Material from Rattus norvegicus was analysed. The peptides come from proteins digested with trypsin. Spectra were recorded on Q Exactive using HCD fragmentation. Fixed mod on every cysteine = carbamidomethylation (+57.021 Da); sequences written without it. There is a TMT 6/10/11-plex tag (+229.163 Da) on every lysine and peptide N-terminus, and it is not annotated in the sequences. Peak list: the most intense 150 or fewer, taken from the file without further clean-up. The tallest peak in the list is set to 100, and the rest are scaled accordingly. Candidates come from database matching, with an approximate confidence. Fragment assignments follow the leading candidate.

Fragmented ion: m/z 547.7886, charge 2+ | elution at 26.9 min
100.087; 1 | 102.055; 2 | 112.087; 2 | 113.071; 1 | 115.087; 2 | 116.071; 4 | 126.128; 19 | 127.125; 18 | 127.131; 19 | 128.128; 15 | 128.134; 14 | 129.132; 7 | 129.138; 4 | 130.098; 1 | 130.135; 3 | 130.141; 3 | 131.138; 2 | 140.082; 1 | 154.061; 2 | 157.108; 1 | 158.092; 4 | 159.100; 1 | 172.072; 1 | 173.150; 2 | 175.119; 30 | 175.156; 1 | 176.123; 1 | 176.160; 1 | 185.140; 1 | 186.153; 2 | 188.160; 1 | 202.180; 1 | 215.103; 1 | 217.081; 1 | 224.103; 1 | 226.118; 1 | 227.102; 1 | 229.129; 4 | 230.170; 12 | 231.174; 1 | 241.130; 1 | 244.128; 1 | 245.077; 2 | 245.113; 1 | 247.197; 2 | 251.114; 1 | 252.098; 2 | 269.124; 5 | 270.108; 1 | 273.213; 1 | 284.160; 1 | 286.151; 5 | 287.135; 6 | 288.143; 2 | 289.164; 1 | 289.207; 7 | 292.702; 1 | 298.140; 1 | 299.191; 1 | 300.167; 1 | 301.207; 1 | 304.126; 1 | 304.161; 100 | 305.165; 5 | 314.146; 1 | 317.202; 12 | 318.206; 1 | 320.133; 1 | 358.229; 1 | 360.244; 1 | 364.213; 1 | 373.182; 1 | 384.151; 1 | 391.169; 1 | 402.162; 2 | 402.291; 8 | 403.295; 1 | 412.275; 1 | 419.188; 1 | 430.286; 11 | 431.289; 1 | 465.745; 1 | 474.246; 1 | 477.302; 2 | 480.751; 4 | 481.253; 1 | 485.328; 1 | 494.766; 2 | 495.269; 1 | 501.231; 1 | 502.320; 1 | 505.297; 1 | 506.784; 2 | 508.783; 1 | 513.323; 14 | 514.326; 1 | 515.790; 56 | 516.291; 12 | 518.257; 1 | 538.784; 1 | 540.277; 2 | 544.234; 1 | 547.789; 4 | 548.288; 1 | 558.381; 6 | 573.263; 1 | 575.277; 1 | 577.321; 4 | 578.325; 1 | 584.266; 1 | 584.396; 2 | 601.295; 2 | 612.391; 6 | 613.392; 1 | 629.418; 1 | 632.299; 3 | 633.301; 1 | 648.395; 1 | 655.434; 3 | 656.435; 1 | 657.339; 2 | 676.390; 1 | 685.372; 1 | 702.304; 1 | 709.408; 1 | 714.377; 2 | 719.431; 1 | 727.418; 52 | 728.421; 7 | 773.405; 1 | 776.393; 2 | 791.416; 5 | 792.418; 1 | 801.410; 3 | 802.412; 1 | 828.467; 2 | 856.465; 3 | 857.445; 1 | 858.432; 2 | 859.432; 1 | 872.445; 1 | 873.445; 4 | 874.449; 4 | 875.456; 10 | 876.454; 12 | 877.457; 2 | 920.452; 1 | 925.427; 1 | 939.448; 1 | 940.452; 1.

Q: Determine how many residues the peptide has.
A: Its length is 7 residues.

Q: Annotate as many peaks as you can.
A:
304.161,y2
515.790,precursor-CH4SO++
727.418,b5-CH4SO
175.119,y1
127.131,reporter ion
126.128,reporter ion
127.125,reporter ion
128.128,reporter ion
513.323,b3-CH4SO
128.134,reporter ion
317.202,b1
516.291,precursor-CH4SO++ iso1
230.170,tag ion
430.286,b2
402.291,a2
289.207,a1
728.421,b5-CH4SO iso1
129.132,reporter ion
612.391,b4-CH4SO
287.135,y2-NH3
791.416,b5
305.165,y2 iso1
286.151,y2-H2O
158.092,y1-NH3
547.789,precursor++
129.138,reporter ion
577.321,b3
130.135,reporter ion
856.465,b6-CH4SO
130.141,reporter ion
112.087,immonium R-NH3
402.162,y3-NH3
601.295,y5-CH4SO
714.377,y6-CH4SO
131.138,reporter ion
245.077,internal DE
102.055,immonium E
412.275,b2-H2O
538.784,precursor-H2O++
518.257,y4
217.081,internal DE-CO
514.326,b3-CH4SO iso1
419.188,y3
676.390,b4
215.103,internal VD
792.418,b5 iso1
613.392,b4-CH4SO iso1
501.231,y4-NH3
403.295,a2 iso1
176.123,y1 iso1
548.288,precursor++ iso1
431.289,b2 iso1
648.395,a4
157.108,y1-H2O
578.325,b3 iso1
231.174,tag ion iso1
773.405,b5-H2O
318.206,b1 iso1
920.452,b6

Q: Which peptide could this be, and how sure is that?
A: SLM[+15.9949]VDER (confidence 0.99)